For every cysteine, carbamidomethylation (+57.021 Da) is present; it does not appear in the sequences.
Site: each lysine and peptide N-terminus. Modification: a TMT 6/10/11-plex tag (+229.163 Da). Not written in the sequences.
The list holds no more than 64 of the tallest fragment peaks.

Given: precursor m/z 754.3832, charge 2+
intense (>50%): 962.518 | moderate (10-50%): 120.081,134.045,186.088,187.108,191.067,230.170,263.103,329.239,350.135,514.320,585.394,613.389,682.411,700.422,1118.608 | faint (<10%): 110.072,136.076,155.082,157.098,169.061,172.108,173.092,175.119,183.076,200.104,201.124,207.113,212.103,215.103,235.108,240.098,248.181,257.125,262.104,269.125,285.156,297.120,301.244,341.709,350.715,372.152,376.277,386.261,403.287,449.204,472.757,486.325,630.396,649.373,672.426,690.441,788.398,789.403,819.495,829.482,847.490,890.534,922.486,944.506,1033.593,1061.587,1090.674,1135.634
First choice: VGQVSFDVGQAGD
Match confidence: high
Runners-up: none found
Modifications: only the fixed ones | Theoretical neutral mass: 1506.7517 Da | Share of listed intensity explained: 83% | Cleavages seen: 12 of 12 | Protein: AFG3 like matrix AAA peptidase subunit 2, isoform A (Afg3l2, Q8T4G5) | Residues: 688-700 | Organism: Drosophila melanogaster | Precursor neutral mass: 1506.752 Da | Specificity: one end was not made by the enzyme | Order taken from the database: none
Annotated peaks: 134.045 -> y1 | 191.067 -> y2 | 262.104 -> y3 | 329.239 -> b1 | 386.261 -> b2 | 514.320 -> b3 | 613.389 -> b4 | 700.422 -> b5 | 847.490 -> b6 | 962.518 -> b7 | 1061.587 -> b8 | 1118.608 -> b9 | 372.152 -> y4-H2O | 682.411 -> b5-H2O | 829.482 -> b6-H2O | 944.506 -> b7-H2O | 301.244 -> a1 | 486.325 -> a3 | 585.394 -> a4 | 672.426 -> a5 | 819.495 -> a6 | 1033.593 -> a8 | 157.098 -> int(VG) | 172.108 -> int(QA-CO) | 186.088 -> int(GQ) | 187.108 -> int(VS) | 200.104 -> int(QA) | 207.113 -> int(SF-CO) | 215.103 -> int(DV) | 235.108 -> int(SF) | 257.125 -> int(GQA) | 263.103 -> int(FD) | 285.156 -> int(GQV) | 350.135 -> int(SFD) | 449.204 -> int(VSFD) | 120.081 -> immonium F | 230.170 -> whole tag

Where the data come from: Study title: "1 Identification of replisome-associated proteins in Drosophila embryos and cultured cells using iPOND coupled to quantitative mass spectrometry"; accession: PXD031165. Source organism: Drosophila melanogaster. Recorded for this sample: extract: iPOND streptavidin pull-down of EdU-labelled nascent chromatin; multiplexed conditions: EdU pulse and thymidine chase replicates. Proteolytic enzyme: trypsin. Which fragmentation method? HCD.